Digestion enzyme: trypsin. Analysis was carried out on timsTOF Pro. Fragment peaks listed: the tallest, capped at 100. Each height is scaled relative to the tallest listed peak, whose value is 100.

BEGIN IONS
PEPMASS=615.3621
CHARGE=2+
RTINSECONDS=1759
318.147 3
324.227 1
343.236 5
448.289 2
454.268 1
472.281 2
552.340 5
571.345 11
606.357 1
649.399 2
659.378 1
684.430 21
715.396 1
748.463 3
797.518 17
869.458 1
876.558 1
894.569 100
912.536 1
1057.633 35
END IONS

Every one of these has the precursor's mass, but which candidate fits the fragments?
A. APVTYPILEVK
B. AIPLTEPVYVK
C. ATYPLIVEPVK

ATYPLIVEPVK, labeled C. How many b and y ions does each candidate match? 0 for A, 0 for B and 8 for C.

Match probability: 99%
Explained peaks:
- 318.147: b3-H2O
- 324.227: int PLI
- 343.236: y3
- 454.268: y4-H2O
- 472.281: y4
- 552.340: int PLIVE
- 571.345: y5
- 606.357: parent-H2O++
- 649.399: int PLIVEP
- 659.378: b6
- 684.430: y6
- 797.518: y7
- 876.558: y8-H2O
- 894.569: y8
- 1057.633: y9